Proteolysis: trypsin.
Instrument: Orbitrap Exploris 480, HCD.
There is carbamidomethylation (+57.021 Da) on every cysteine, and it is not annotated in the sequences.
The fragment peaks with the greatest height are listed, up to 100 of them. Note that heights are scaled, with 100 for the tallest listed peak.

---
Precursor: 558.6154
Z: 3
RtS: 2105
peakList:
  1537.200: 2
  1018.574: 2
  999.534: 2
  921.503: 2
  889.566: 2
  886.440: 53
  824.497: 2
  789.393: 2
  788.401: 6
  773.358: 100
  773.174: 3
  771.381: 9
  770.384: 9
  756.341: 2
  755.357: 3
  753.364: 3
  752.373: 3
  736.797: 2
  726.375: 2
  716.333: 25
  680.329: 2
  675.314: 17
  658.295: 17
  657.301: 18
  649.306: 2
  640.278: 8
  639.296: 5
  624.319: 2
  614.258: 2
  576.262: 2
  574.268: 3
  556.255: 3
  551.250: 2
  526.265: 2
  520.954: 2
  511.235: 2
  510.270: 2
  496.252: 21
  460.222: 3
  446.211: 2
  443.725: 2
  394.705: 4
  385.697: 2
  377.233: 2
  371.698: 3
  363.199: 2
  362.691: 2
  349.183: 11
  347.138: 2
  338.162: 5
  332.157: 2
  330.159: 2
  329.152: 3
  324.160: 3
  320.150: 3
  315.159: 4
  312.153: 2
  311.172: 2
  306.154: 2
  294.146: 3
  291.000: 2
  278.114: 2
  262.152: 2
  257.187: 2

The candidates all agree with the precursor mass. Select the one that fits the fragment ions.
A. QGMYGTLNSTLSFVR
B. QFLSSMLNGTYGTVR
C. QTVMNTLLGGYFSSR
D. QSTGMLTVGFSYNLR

(C)
Matched b and y ions stand at 0 for A, 0 for B, 13 for C and 0 for D.

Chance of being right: 0.99
Fragment matches:
  262.152 y2
  278.114 int. GGY
  311.172 b3-H2O
  312.153 b3-NH3
  330.159 y5^2
  332.157 y3-NH3
  347.138 int. MNT
  349.183 y3
  443.725 y8^2
  460.222 b4
  496.252 y4
  556.255 b5-H2O
  574.268 b5
  657.301 b6-H2O
  658.295 b6-NH3
  675.314 b6
  716.333 y6
  755.357 y7-H2O
  756.341 y7-NH3
  770.384 b7-H2O
  771.381 b7-NH3
  773.358 y7
  788.401 b7
  886.440 y8
  999.534 y9